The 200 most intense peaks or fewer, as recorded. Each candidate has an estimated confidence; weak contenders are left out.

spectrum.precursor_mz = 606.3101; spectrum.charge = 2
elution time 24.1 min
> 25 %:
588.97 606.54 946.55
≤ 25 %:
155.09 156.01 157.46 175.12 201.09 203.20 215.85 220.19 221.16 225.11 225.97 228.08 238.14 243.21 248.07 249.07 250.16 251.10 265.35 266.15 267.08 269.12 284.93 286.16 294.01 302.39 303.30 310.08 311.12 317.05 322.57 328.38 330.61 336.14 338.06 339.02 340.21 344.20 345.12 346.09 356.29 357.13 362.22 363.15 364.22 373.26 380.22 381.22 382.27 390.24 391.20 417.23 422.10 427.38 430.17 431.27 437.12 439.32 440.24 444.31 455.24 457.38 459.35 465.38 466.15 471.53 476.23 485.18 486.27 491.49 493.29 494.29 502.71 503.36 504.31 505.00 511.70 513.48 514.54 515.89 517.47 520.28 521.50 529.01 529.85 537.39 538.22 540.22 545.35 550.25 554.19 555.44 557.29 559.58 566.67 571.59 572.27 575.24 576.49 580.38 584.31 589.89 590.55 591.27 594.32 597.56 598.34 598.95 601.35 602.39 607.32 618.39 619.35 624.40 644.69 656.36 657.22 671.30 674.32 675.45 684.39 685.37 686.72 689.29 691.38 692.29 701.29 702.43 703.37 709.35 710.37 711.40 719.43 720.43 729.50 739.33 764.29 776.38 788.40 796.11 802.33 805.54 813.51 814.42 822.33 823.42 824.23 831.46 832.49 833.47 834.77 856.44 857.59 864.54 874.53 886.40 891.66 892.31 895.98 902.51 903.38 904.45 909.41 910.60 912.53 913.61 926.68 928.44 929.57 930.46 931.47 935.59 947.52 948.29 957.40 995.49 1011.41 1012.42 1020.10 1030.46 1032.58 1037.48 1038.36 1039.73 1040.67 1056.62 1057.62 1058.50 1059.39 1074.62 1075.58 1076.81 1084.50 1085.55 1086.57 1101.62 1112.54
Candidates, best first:
* HQNITDISQR (secure, 99%)
PTMs: none; Chemical formula: C49H82N18O18; Explained intensity: 55%; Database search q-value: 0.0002; Residues the ladder does not order: S8-Q9
Identified fragments:
ion	m/z
y1	175.12
b2-H2O	248.07
b2-NH3	249.07
b2	266.15
b3-H2O	362.22
y3-NH3	373.26
b3	380.22
b3 M+1	381.22
y3	390.24
y3 M+1	391.20
a4	465.38
b4	493.29
b4 M+1	494.29
y4	503.36
y4 M+1	504.31
y9-H2O^2+	529.01
precursor-H2O^2+	597.56
y5	618.39
y5 M+1	619.35
b6-NH3	692.29
b6	709.35
b6 M+1	710.37
y6	719.43
y6 M+1	720.43
b7	822.33
b7 M+1	823.42
y7	832.49
y7 M+1	833.47
y8-NH3	929.57
y8-NH3 M+1	930.46
y8	946.55
y8 M+1	947.52
y9-H2O	1056.62
y9-NH3	1057.62
y9-NH3 M+1	1058.50
y9	1074.62
y9 M+1	1075.58

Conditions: The peptides result from digestion with trypsin. Run on Orbitrap Fusion Lumos, fragmented with HCD. MS2 resolution: low (0.5 m/z tolerance).